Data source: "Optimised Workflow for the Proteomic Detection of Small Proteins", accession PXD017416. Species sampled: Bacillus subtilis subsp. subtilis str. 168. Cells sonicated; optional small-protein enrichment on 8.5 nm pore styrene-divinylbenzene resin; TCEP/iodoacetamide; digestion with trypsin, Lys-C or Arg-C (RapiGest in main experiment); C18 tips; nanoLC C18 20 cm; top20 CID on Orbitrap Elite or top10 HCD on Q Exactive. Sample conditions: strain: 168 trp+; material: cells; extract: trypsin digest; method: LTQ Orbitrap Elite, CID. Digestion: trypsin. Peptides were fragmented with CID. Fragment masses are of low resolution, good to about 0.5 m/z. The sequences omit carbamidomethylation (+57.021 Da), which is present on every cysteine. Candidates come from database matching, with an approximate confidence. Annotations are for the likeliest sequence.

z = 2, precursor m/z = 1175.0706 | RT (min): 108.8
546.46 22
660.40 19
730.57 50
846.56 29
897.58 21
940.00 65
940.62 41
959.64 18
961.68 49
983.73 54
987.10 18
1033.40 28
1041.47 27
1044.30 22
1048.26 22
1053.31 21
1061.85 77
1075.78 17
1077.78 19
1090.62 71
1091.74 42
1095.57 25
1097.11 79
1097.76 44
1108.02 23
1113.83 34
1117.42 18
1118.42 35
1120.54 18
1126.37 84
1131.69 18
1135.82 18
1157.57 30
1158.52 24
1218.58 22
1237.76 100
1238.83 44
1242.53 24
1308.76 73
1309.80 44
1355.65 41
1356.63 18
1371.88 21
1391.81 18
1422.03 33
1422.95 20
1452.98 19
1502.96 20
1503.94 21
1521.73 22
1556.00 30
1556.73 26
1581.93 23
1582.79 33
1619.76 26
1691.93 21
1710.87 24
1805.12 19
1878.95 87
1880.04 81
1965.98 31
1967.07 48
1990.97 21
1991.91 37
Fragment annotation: 546.46 -> y6, 660.40 -> y7, 846.56 -> y9, 940.00 -> y18^2+, 961.68 -> y10, 983.73 -> y19^2+, 1033.40 -> y20^2+, 1041.47 -> b10, 1061.85 -> y21^2+, 1090.62 -> y11, 1091.74 -> y11 isotope, 1095.57 -> b11-NH3, 1118.42 -> y22^2+, 1237.76 -> y12, 1238.83 -> y12 isotope, 1308.76 -> y13, 1309.80 -> y13 isotope, 1422.03 -> y14, 1422.95 -> y14 isotope, 1581.93 -> y15, 1710.87 -> y16, 1878.95 -> y18, 1880.04 -> y18 isotope, 1965.98 -> y19
Assignment: NLGVSPAECLAFEDSVNGSIAAK
Estimated probability: 0.99
Modified residues: only the fixed ones
Calculated mass: 2348.1318 Da
Mass error: -2.2 ppm
Intensity explained: 50%
Bond coverage: 15 of 22
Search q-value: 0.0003
Protein's organism: Bacillus subtilis
Order taken from the database: P6-A7, S15-V16, G18-K23